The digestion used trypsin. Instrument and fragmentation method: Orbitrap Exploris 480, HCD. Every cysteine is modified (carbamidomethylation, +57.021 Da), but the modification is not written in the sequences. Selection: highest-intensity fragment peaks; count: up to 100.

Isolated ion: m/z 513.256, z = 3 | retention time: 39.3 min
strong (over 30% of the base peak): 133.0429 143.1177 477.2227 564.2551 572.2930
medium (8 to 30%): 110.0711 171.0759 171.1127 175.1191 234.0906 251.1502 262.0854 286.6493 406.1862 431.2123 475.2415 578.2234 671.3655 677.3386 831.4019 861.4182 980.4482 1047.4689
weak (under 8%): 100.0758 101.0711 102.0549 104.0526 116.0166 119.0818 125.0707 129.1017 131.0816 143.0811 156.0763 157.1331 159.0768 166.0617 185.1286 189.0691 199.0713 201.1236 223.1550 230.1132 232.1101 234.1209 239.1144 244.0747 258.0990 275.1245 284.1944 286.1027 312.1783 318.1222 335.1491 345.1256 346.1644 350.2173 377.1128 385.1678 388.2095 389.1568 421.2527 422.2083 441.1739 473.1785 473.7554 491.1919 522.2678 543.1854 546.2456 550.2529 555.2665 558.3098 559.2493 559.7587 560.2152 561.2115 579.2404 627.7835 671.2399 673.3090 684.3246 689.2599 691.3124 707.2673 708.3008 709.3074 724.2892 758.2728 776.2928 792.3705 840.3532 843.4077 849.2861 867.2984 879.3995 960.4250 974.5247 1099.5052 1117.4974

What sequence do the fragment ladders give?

For precursor m/z 513.256 and charge 3+: neutral mass 1536.746 Da.

Start at 19.018 (water plus a proton) and follow the y series from the C-terminus:
y1 175.1191: +156.1013 = R
y2 335.1491: +160.0300 = C(+57.02)
y3 406.1862: +71.0371 = A
y4 477.2227: +71.0365 = A
y5 564.2551: +87.0324 = S
y6 677.3386: +113.0835 = L/I
y7 792.3705: +115.0319 = D
y8 879.3995: +87.0290 = S
y9 980.4482: +101.0487 = T
y10 1117.4974: +137.0492 = H
End of the y ladder to MH+: 420.26 = an open gap

Start at 1.007 (a proton) and follow the b series from the N-terminus:
b2 171.1127: +170.1054 = possibly A + V, or G + L/I
b3 284.1944: +113.0817 = L/I
b4 421.2527: +137.0583 = H
b5 558.3098: +137.0571 = H
b 861.4182: +303.1084 = an open gap

Partial sequence: (170.1054 Da)LHHTSDLSAACR. I and L are not distinguished.

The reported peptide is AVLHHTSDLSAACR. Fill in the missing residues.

170.1054 = AV (calculated 170.106)
Peptide mass: 1536.747 Da (calculated).

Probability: 0.99
Assigned peaks: 564.2551 y5, 143.1177 a2, 133.0429 C(cam) immonium, 477.2227 y4, 861.4182 b8, 406.1862 y3, 171.1127 b2, 175.1191 y1, 110.0711 H immonium, 431.2123 b8 2+, 980.4482 y9, 251.1502 int. LH, 677.3386 y6, 1117.4974 y10, 879.3995 y8, 230.1132 int. SAA, 792.3705 y7, 275.1245 int. HH, 335.1491 y2, 558.3098 b5, 143.0811 int. AA, 131.0816 int. SA-CO, 388.2095 int. LHH, 550.2529 y10-H2O 2+, 627.7835 y11 2+, 318.1222 y2-NH3, 843.4077 b8-H2O, 159.0768 int. SA, 522.2678 b10-H2O 2+, 684.3246 y12 2+, 422.2083 b8-H2O 2+, 559.2493 y10 2+, 239.1144 y4 2+, 441.1739 int. HTSD, 421.2527 b4, 673.3090 b13-H2O 2+, 389.1568 y3-NH3, 223.1550 int. LH-CO, 546.2456 y5-H2O, 284.1944 b3, 201.1236 int. LS, 350.2173 int. VLH, 1099.5052 y10-H2O
Likely co-fragmented peptide: CTTQSECVPYHR, charge 3, m/z 513.22; its peaks: 262.0854 b2, 312.1783 y2, 475.2415 y3, 491.1919 b4, 572.2930 y4, 578.2234 b5, 671.3655 y5, 707.2673 b6, 867.2984 b7, 1047.4689 y8